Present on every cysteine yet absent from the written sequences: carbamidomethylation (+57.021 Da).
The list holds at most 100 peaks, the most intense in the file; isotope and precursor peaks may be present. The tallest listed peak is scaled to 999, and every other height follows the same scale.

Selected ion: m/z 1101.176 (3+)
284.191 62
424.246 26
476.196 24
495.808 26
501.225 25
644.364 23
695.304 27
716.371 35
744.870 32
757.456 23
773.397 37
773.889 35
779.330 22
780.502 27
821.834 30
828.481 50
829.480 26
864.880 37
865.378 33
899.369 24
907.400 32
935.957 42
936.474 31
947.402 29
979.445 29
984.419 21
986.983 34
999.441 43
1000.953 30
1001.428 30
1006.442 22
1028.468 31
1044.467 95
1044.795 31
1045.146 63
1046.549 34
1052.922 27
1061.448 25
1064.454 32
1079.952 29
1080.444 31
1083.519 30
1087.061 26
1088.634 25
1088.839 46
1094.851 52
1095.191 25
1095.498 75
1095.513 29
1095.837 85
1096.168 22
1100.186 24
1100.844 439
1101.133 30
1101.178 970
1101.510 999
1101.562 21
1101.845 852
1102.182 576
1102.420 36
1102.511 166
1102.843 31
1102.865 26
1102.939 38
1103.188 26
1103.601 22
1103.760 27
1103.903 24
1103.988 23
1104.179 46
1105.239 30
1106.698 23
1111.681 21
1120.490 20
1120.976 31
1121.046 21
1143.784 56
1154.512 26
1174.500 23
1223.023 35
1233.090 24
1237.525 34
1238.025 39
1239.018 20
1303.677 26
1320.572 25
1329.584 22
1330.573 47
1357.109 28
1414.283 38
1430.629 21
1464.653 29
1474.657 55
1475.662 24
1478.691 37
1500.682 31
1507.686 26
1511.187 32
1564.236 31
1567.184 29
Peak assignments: 1101.510 = precursor^3 13C2, 1101.178 = precursor^3 13C, 1101.845 = precursor^3 13C3, 1100.844 = precursor^3, 284.191 = b3, 1094.851 = precursor-H2O^3, 828.481 = y7, 999.441 = b19^2, 935.957 = y18^2, 773.397 = y15^2, 716.371 = y13^2, 744.870 = y14^2, 1500.682 = y28-NH3^2, 821.834 = b15^2, 947.402 = b9, 1464.653 = y27-H2O^2, 424.246 = b5-H2O, 1303.677 = y12, 829.480 = y7 13C, 1320.572 = b26-NH3^2, 1061.448 = b10, 1095.191 = precursor-H2O^3 13C, 1233.090 = y23-H2O^2, 644.364 = y5, 757.456 = y6, 1174.500 = b11-H2O, 1430.629 = b13, 1120.490 = b22-NH3^2
ID: AVLASM(ox)DNENMHTPDIGGQGTTSEAIQDIIR as its M+1 isotope (prob. 0.50); or AVLASM(ox)DNENMHTPDIGGQ(deam)GTTSEAIQDIIR (prob. 0.30); or another sequence or form (prob. 0.20)
Either deamidation, or the instrument picked a heavier isotope.
Measured neutral mass: 3300.506 Da (M+1 peak)

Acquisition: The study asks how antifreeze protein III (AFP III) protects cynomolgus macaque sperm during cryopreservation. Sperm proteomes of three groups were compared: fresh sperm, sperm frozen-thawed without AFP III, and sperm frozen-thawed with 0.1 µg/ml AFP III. enzyme=trypsin. Which instrument? timsTOF Pro.